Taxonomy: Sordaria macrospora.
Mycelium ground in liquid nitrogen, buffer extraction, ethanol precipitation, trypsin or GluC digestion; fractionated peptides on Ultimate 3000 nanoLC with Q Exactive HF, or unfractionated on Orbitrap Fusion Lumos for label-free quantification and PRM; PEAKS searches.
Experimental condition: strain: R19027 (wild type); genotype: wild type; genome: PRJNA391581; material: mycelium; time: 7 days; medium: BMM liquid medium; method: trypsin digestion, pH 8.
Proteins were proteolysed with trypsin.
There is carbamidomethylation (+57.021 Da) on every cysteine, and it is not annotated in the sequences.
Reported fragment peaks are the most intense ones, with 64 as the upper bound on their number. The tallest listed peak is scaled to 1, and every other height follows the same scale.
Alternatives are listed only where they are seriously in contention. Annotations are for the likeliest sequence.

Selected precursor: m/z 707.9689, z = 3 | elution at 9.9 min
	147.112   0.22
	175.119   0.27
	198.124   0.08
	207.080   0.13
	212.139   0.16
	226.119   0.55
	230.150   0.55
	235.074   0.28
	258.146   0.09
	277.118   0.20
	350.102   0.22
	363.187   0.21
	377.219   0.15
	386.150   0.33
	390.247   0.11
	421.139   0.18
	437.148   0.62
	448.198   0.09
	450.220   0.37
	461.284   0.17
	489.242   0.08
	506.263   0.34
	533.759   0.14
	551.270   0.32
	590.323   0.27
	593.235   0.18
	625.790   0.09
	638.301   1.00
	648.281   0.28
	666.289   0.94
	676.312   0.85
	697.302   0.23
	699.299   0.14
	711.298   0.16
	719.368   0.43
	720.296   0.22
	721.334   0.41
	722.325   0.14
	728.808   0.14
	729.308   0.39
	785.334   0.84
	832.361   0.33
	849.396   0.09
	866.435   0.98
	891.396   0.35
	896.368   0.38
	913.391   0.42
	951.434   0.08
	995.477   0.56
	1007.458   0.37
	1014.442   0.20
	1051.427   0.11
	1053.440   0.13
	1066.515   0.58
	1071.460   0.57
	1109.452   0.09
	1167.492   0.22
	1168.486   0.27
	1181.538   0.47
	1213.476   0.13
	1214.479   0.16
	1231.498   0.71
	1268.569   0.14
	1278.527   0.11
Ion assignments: 147.11 = y1 +K; 363.19 = y3 +SE; 450.22 = y4 +S; 551.27 = y5 +T; 638.30 = y6 +S; 785.33 = y7 +M[Oxidation]; 913.39 = y8 +Q; 1014.44 = y9 +T; 1071.46 = y10 +G; 1231.50 = y11 +C; 728.81 = y13++ +PQ; 230.15 = b2 +TK; 377.22 = b3 +F; 506.26 = b4 +E; 666.29 = b5 +C; 891.40 = b7 +PQ; 1051.43 = b8 +C; 258.15 = y2-H2O; 721.33 = y7-CH4SO; 849.40 = y8-CH4SO; 896.37 = y8-NH3; 448.20 = y8-H2O++; 1007.46 = y10-CH4SO; 1053.44 = y10-H2O; 1167.49 = y11-CH4SO; 1213.48 = y11-H2O; 1214.48 = y11-NH3; 720.30 = y13-NH3++; 212.14 = b2-H2O; 489.24 = b4-NH3; 648.28 = b5-H2O; 198.12 = internal-PQ-CO; 207.08 = internal-M[Oxidation]S-CO; 226.12 = internal-PQ; 235.07 = internal-M[Oxidation]S; 277.12 = internal-FE; 386.15 = internal-CPQ; 437.15 = internal-FEC; 1168.49 = y11-CH4SO isotope
ID: TKFECPQCGTQM[Oxidation]STSSEK (prob. 0.99)
PTMs: oxidation on M12
Error: +1.7 ppm
Share of listed intensity explained: 64%
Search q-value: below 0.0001
Protein match: Uncharacterized protein (SMACR_04356, A0A8S8ZYA8)
Protein positions: 7-24
Species: Sordaria macrospora
Order not shown by the fragments: T1-K2, P6-Q7, S16-E17